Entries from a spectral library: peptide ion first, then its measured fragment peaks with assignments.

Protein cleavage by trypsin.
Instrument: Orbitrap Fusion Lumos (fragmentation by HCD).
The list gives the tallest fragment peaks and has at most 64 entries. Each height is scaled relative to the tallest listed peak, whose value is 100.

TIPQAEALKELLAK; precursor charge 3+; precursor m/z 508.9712
<pre>
101.071 5 "imm(Q)"
115.087 3
120.081 8
129.103 12 "y1-H2O+"
130.087 3 "y1-NH3+"
136.076 5
142.123 2
143.118 5
147.113 7 "y1+"
159.092 2
173.129 5
175.120 4
183.150 2
185.166 3
187.108 2
187.145 100 "a2+"
189.088 2
198.124 4 "int. PQ-CO"
199.181 2
200.140 2 "y2-H2O+"
201.124 4 "y2-NH3+"
215.140 15 "b2+"
218.151 6 "y2+"
226.119 16 "int. PQ"
272.173 3
284.162 6
297.157 5 "int. PQA"
331.235 2 "y3+"
385.257 2
421.258 3
426.200 4 "int. PQAE"
431.921 2
432.256 4
437.596 43 "y12+++"
444.320 2 "y4+"
497.238 4 "int. PQAEA"
498.342 3
515.332 2
536.284 3
543.333 5 "y10++"
555.352 2 "y5-H2O+"
571.338 4
573.363 4 "y5+"
574.322 2
598.357 2 "y11-H2O++"
598.853 6 "y11-NH3++"
607.363 7 "y11++"
610.322 4 "int. PQAEAL"
613.369 10
618.359 4
623.317 9
638.372 4
655.890 75 "y12++"
701.457 3 "y6+"
712.437 7 "y13++"
717.428 2
799.459 3
805.457 2
814.541 2 "y7+"
825.521 4
885.578 3 "y8+"
1014.620 3 "y9+"
1085.658 10 "y10+"
1093.628 2
</pre>
Probability: 0.99

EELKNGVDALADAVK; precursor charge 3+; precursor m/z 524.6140
<pre>
110.072 18
120.081 59
129.103 56 "y1-H2O+"
130.087 8 "y1-NH3+"
136.076 25
143.119 13
147.113 18 "y1+"
157.134 100
159.077 10
159.113 8 "y3++"
169.134 7
173.093 13
173.129 20
175.120 17
185.129 44
185.166 23
187.145 9
199.181 19
201.124 13
213.161 7
227.177 10
231.099 7 "a2+"
233.166 8
249.125 10
262.120 21
263.143 9
277.120 8
288.204 9
300.157 20
317.220 11 "y3+"
372.226 14
372.727 23
417.248 13
430.241 10
432.248 9 "y4+"
432.729 22
445.505 10
445.755 8
503.285 48 "y5+"
519.293 39
519.544 39
545.343 21
547.984 15
588.338 25
593.670 14
594.004 17
610.292 14
616.369 25 "y6+"
646.392 10
653.329 17 "b6-H2O+"
683.826 40
687.406 14 "y7+"
708.869 7
715.449 8
717.382 34
733.362 7
743.444 28
744.447 47
802.434 34 "y8+"
858.475 12
859.475 30
864.450 73
867.429 13 "b8-H2O+"
930.512 11
</pre>
Probability: 0.99

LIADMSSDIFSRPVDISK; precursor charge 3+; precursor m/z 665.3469
<pre>
120.081 4 "imm(F)"
129.103 6 "y1-H2O+"
130.087 3 "y1-NH3+"
136.076 4
143.118 2
147.113 7 "y1+"
157.134 2
159.092 3
173.129 2 "int. IS-CO"
173.455 3
183.113 2 "int. IS-H2O"
186.124 2
187.072 2 "int. AD"
197.129 3 "int. PV"
199.181 84 "a2+"
201.124 5 "int. IS"
215.140 2
216.135 2 "y2-H2O+"
219.080 2 "int. MS"
227.176 28 "b2+"
229.119 4 "int. DI"
234.146 12 "y2+"
298.213 3 "b3+"
300.156 3 "int. IAD"
346.181 7
347.230 11 "y3+"
360.157 2
413.241 3 "b4+"
430.242 2
462.258 3 "y4+"
474.269 3
514.305 2
581.337 3 "y10++"
593.306 2
602.327 2
607.204 3
658.377 4 "y6+"
663.356 2
682.365 4 "y12++"
682.867 5 "y12++ iso1"
725.882 18 "y13++"
782.402 2 "y14-H2O++"
791.403 19 "y14++"
825.922 2
826.426 2
848.916 22 "y15++"
864.460 2
875.429 5 "y16-H2O++"
883.435 6
884.434 100 "y16++"
901.511 3 "y8+"
903.433 2
932.450 2
940.960 14
1048.580 7 "y9+"
1104.536 2
1110.491 2
1114.637 2
1161.664 3 "y10+"
1276.689 2 "y11+"
1363.720 3 "y12+"
1421.638 4
1422.642 4
1534.721 2
</pre>
Probability: 0.99

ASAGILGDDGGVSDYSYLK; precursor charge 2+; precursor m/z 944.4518
<pre>
120.081 28
129.102 41 "y1-H2O+"
136.076 57 "imm(Y)"
143.118 17
147.113 25 "y1+"
157.134 17
159.077 15 "b2+"
171.113 14
173.452 20
175.119 32
197.129 14
199.181 21
201.124 19
212.103 20 "b3-H2O+"
216.098 17 "int. SAG"
242.150 26 "int. AGI"
260.197 15 "y2+"
265.119 17
269.125 20 "b4-H2O+"
287.136 92 "b4+"
311.172 27
320.125 16
327.167 15
329.183 24 "int. SAGI"
355.199 28
372.225 85 "a5+"
382.210 35 "b5-H2O+"
400.220 69 "b5+"
421.173 32
424.257 18
428.215 16
433.210 18
480.247 16
485.310 16
495.294 15 "b6-H2O+"
510.294 26 "y4+"
534.257 26
551.285 17
566.226 17
584.236 28
609.785 37
610.287 37
669.327 24
673.357 38 "y5+"
679.310 23
697.321 29
875.416 47 "y7+"
906.469 36
946.492 45
953.581 29
977.507 59
1031.505 15 "y9+"
1076.574 34
1085.597 22
1088.528 44 "y10+"
1203.556 30 "y11+"
1218.563 58
1219.567 59
1239.640 19
1318.586 20 "y12+"
1375.604 100 "y13+"
1411.688 17
1441.808 24
1488.688 60 "y14+"
</pre>
Probability: 0.99